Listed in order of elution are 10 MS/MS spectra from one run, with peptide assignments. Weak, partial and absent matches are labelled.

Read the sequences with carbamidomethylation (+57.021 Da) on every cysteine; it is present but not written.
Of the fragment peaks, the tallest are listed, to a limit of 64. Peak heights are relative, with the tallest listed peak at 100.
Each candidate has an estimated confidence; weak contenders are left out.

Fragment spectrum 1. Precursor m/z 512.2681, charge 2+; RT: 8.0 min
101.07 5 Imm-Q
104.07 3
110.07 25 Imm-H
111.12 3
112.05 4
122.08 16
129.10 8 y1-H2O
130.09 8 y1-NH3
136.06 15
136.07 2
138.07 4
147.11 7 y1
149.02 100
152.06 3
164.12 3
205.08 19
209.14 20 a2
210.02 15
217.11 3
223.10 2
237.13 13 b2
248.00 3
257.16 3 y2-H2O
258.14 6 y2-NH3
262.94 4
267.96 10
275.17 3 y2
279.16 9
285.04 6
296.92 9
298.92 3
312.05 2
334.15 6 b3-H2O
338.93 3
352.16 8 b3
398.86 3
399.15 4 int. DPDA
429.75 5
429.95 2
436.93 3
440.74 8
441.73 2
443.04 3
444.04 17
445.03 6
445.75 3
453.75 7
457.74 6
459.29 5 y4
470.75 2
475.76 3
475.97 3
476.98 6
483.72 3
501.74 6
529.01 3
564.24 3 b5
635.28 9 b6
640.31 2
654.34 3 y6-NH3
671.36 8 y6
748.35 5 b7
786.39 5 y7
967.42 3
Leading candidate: HVDPDALQK at M+1
How sure: high
Calculated monoisotopic mass: 1021.5193 Da
Neutral mass: 1022.522 Da (M+1 peak)

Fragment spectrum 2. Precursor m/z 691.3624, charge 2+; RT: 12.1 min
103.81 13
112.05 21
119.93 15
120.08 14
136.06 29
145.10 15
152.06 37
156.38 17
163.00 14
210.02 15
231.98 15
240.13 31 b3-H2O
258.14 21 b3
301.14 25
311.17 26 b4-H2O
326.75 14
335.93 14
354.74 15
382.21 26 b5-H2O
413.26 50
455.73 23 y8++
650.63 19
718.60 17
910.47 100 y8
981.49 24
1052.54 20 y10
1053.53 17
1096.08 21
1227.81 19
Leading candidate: ASVAAAPLTHESAR at M+1
How sure: low
Neutral mass: 1380.710 Da (M+1 peak)

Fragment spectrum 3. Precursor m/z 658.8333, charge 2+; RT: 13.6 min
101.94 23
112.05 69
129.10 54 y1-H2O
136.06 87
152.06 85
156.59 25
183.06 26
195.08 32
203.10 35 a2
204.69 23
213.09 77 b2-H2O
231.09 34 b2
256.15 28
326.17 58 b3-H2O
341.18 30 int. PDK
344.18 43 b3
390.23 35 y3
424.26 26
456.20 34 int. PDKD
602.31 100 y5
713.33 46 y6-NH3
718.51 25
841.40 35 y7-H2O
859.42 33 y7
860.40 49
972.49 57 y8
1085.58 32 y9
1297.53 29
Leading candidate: ETLLEQPDKDK at M+1
How sure: fairly high
Calculated monoisotopic mass: 1314.6667 Da
From protein: IQ motif containing N (IQCN, A0A3Q1MGG8)
Location: 70-80
Neutral mass: 1315.652 Da (M+1 peak)

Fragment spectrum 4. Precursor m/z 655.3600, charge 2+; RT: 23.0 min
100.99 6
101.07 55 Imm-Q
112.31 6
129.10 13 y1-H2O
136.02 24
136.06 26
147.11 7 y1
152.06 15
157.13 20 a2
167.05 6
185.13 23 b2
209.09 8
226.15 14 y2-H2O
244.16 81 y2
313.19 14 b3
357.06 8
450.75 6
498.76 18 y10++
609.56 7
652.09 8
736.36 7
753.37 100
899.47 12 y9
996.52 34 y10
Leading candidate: LAQPPVTSGVDPK at M+1
How sure: fairly high
Calculated monoisotopic mass: 1307.7085 Da
From protein: IQ motif containing N (IQCN, A0A3Q1MGG8)
Location: 1865-1877
Neutral mass: 1308.705 Da (M+1 peak)

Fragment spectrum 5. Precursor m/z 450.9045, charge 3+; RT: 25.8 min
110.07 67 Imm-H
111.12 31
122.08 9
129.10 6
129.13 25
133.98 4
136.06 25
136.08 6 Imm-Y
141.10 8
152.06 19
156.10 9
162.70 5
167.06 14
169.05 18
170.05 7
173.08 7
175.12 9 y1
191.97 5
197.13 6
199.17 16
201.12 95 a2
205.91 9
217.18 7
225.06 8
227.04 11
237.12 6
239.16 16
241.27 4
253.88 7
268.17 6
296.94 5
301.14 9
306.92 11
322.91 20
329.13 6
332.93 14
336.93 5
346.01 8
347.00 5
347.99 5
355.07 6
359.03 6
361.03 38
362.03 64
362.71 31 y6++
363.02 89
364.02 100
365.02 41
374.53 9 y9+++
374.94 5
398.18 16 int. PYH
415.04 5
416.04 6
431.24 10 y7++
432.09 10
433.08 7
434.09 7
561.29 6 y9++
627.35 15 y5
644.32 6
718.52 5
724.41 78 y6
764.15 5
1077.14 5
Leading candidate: DIPYHPPQQVR at M+1
How sure: high
Calculated monoisotopic mass: 1348.6888 Da
From protein: IQ motif containing N (IQCN, A0A3Q1MGG8)
Location: 169-179
Neutral mass: 1349.692 Da (M+1 peak)

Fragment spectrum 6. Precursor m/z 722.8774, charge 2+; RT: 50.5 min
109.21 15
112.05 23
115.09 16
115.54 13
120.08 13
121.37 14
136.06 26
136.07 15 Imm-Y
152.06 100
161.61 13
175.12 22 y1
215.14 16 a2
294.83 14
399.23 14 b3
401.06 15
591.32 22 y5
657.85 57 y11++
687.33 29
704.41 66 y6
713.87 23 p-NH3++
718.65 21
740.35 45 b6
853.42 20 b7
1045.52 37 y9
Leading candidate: ELRPEDIPVYGR at M+1
How sure: fairly high
Calculated monoisotopic mass: 1442.7518 Da
From protein: Protamine-2 (PRM2, P19782)
Location: 33-44
Neutral mass: 1443.740 Da (M+1 peak)

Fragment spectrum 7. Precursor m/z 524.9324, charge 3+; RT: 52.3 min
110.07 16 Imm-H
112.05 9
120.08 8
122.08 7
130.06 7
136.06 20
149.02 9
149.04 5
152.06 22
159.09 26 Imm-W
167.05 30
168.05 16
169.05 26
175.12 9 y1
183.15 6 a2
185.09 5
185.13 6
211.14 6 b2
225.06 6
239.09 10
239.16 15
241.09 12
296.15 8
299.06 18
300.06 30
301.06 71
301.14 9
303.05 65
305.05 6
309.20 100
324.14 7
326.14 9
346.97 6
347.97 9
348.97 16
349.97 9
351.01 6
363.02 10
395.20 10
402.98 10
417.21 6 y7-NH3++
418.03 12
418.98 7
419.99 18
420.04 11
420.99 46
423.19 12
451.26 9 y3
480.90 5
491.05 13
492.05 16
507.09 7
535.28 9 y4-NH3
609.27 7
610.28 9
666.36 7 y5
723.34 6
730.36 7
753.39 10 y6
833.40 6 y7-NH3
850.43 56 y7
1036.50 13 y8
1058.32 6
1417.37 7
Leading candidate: LPSTHWPSNTIYR at M+1
How sure: high
Calculated monoisotopic mass: 1570.7892 Da
From protein: Ciliary microtubule inner protein 2A (CIMIP2A, G3X6E2)
Location: 266-278
Neutral mass: 1571.775 Da (M+1 peak)

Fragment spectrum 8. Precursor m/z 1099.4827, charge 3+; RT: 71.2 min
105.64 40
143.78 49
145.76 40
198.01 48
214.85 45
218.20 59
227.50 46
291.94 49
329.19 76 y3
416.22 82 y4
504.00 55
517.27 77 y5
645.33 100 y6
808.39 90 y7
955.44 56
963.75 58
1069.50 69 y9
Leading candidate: YSNNEAALTDLEEQASSSNNSNFYQTSGPR at M+2
How sure: very low
Could also be: YSNNEAALTDLEEQASSSN[Deamidated]NSNFYQTSGPR at M+1 (very low); YSN[Deamidated]NEAALTDLEEQASSSNNSNFYQTSGPR at M+1 (very low); YSNN[Deamidated]EAALTDLEEQASSSNNSNFYQTSGPR at M+1 (very low)
Neutral mass: 3295.426 Da (M+2 peak)

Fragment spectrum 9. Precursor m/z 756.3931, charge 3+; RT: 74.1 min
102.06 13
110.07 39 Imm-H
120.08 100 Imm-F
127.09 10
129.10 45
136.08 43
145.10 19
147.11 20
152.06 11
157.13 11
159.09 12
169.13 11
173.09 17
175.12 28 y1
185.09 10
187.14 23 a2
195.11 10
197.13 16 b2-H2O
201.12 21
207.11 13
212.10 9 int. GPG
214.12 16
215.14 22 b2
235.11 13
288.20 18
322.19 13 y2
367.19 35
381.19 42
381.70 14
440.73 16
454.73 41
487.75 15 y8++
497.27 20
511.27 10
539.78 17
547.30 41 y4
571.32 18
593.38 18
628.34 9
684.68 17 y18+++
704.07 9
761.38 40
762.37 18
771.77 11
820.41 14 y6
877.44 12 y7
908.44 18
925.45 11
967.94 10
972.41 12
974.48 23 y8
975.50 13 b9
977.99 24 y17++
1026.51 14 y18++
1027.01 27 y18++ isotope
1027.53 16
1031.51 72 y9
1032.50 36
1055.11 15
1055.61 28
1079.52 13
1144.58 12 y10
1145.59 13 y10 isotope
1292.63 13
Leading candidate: ITPPVICGHFIGPGCLPQFR at M+1
How sure: high
Calculated monoisotopic mass: 2265.1551 Da
Neutral mass: 2266.157 Da (M+1 peak)

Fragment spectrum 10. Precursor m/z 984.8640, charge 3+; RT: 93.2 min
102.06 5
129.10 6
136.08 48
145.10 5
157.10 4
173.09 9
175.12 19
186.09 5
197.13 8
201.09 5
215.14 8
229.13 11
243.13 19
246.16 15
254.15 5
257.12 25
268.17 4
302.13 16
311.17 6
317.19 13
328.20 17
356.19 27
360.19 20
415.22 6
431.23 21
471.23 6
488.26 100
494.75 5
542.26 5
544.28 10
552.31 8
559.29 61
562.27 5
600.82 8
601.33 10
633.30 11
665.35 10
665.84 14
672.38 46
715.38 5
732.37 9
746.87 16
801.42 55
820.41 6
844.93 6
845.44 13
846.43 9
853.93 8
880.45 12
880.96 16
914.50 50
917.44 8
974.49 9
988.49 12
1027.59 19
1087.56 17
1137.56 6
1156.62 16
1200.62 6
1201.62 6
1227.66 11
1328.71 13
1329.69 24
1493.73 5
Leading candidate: unknown
Neutral mass: 2951.570 Da

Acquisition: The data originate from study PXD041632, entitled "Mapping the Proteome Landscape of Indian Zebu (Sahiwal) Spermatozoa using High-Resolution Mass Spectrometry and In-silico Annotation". Organism: Bos taurus. enzyme=trypsin. The data come from maXis.